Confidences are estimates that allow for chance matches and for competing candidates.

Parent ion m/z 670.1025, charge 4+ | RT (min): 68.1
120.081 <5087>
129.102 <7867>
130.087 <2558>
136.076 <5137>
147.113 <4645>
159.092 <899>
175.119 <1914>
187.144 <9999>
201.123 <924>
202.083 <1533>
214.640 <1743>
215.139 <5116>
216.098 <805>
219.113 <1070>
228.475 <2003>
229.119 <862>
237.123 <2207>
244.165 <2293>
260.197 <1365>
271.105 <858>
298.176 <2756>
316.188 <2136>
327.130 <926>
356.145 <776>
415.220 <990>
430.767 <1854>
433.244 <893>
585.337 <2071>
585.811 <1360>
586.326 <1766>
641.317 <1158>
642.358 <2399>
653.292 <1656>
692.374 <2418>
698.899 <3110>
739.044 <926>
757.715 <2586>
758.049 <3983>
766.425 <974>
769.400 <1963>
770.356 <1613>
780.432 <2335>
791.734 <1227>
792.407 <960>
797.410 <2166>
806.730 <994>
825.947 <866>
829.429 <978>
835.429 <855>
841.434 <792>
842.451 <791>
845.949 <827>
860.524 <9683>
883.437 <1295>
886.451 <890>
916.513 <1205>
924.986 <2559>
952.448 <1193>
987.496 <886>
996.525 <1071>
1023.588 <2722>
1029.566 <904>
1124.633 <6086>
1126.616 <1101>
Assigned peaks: 147.113 -> y1 +K, 260.197 -> y2 +L, 692.374 -> y7, 829.429 -> y8 +H, 415.220 -> y8++, 886.451 -> y9 +G, 987.496 -> y10 +T, 585.337 -> b5, 585.811 -> b10++, 642.358 -> b11++ +L, 698.899 -> b12++ +I, 780.432 -> b13++ +Y, 845.949 -> b14++ +M, 924.986 -> b16++ +TG, 757.715 -> b21+++, 806.730 -> b22+++ +F, 129.102 -> y1-H2O, 130.087 -> y1-NH3, 120.081 -> Imm-F, 136.076 -> Imm-Y, 758.049 -> b21+++ M+1
Interpretation: RLLSDDRSNILIYMTGHGGNGFLK (99%)
Molecular formula: C117H189N35O35S; Monoisotopic mass: 2676.3806 Da; Matched intensity: 39%; Cleavages seen: 12 of 23; From protein: GPI-anchor transamidase (PIGK, Q92643); Protein's organism: Homo sapiens; Residues the ladder does not order: R1-D5, D6-I10, G18-G21

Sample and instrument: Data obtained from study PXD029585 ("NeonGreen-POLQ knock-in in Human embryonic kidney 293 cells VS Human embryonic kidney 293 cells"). The origin of the sample is Homo sapiens. Recorded for this sample: strain: HEK-293T; material: nuclear extract; extract: mNeonGreen-Trap immunoprecipitation. Proteins were subjected to digestion with trypsin. Acquisition: HCD on Orbitrap Exploris 480.